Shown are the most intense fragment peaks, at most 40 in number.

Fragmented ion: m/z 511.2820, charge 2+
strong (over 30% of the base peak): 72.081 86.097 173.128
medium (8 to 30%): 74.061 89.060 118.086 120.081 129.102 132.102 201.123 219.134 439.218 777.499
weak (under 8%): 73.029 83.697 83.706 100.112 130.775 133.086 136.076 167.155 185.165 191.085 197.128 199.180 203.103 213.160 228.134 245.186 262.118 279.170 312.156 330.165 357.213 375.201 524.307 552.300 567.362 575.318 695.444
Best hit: SLLNFVETV
Estimated probability: 0.99
Lower-ranked matches: none close
Mods: none; Formula: C47H76N10O15; Calculated mass: 1020.5492 Da; Mass error: +0.3 ppm; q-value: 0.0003; Protein: Carboxypeptidase Z (CPZ, Q66K79); Location: 494-502; Species: Homo sapiens; Measured neutral mass: 1020.549 Da
Peak assignments: 72.081 = Imm-V, 74.061 = Imm-T, 86.097 = Imm-L/I, 118.086 = y1, 120.081 = Imm-F, 173.128 = a2, 201.123 = b2, 219.134 = y2, 228.134 = int LN, 262.118 = int NF, 330.165 = y3-H2O, 375.201 = int LNF, 575.318 = b5

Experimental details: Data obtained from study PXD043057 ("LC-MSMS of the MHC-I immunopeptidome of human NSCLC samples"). Organism: Homo sapiens. Conditions of this sample: material: lung tumor tissue; clinical group: non-small cell lung carcinoma; extract: MHC class I immunoprecipitation (W6/32), eluted peptides. The samples were not digested with a protease. For these measurements the instrument was orbitrap.